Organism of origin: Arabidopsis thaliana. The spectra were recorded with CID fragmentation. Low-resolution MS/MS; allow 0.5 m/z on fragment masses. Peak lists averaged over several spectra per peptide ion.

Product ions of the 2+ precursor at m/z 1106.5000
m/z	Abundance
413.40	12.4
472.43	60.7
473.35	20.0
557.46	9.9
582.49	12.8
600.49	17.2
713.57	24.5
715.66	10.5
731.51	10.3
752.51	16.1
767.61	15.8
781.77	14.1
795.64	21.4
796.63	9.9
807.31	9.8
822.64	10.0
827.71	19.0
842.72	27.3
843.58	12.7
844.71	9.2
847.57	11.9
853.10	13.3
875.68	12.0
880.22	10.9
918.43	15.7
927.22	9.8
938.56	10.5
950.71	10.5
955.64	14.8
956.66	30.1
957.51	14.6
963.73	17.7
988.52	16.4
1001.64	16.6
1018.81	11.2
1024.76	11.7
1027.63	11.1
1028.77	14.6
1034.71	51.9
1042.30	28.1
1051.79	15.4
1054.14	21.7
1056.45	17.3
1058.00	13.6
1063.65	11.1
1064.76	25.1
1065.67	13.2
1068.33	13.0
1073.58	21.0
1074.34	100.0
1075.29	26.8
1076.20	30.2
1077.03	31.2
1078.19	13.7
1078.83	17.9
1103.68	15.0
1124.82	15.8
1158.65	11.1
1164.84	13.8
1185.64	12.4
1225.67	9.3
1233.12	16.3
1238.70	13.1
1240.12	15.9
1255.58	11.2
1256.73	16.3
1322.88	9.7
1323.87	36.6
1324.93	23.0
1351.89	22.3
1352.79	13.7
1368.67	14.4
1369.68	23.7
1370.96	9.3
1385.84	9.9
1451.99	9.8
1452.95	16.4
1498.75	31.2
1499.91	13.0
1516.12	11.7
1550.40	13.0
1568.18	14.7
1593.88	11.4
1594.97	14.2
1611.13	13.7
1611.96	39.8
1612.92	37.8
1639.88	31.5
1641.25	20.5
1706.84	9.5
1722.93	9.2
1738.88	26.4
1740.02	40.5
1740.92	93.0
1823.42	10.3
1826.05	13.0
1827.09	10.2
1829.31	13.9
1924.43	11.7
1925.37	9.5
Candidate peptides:
  ASN[+0.9840]LEEDEGYFLELQ[+0.9840]PAER | 0.99
Formula: C96H142N22O38
Calculated monoisotopic mass: 2210.9855 Da
Intensity explained: 29%
Ions assigned:
472.43 → y(4)
843.58 → y(7)
956.66 → y(8)
1103.68 → y(9)
1323.87 → y(11)
1452.95 → y(12)
1826.05 → y(15)
1027.63 → y(17)++
1256.73 → b(11)
1369.68 → b(12)
1498.75 → b(13)
1611.96 → b(14)
1740.92 → b(15)
1238.70 → b(11)-H2O
1593.88 → b(14)-H2O
1722.93 → b(15)-H2O
473.35 → y(4) 13C
957.51 → y(8) 13C
1324.93 → y(11) 13C
1499.91 → b(13) 13C
1612.92 → b(14) 13C
1827.09 → y(15) 13C